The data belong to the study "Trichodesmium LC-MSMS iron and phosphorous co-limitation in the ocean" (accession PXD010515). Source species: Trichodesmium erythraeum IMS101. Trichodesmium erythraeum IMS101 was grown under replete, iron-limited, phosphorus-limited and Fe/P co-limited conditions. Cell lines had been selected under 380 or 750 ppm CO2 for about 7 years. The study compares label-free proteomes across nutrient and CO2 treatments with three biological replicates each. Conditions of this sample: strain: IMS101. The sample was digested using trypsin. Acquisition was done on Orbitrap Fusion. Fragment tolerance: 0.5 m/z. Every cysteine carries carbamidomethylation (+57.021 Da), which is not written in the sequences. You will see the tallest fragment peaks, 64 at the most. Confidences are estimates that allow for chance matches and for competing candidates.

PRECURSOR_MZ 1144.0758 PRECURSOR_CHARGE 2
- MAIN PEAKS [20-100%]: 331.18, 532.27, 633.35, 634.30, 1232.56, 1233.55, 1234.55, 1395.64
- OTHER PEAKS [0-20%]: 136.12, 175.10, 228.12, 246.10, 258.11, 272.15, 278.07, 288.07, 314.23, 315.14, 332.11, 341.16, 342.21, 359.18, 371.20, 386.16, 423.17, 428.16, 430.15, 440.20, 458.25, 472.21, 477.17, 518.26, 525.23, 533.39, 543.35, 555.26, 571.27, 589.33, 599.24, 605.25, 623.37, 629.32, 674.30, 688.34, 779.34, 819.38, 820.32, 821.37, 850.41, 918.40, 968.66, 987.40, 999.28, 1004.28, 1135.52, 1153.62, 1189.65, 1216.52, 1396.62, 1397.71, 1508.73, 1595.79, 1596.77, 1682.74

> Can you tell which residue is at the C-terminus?
R = arginine.

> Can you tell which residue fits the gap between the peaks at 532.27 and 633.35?
Observed 101.08, residue mass 101.05, matched to threonine (T).

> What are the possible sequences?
{"STGIVFSSLYPGCVADTPLFR": "99%"}

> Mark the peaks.
Y immonium at 136.12; y1 at 175.10; b3-H2O at 228.12; b3 at 246.10; a4 at 331.18; b4-H2O at 341.16; b4 at 359.18; a5 at 430.15; b5-H2O at 440.20; b5 at 458.25; y4 at 532.27; b6 at 605.25; y5 at 633.35; y5 isotope at 634.30; b7-H2O at 674.30; b8 at 779.34; y7 at 819.38; y7 isotope at 820.32; y8 at 918.40; y10 at 1135.52; y11 at 1232.56; y11 isotope at 1233.55; y12 at 1395.64; y12 isotope at 1396.62; y13 at 1508.73; y14 at 1595.79; y14 isotope at 1596.77; y15 at 1682.74

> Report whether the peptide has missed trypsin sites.
The peptide contains none.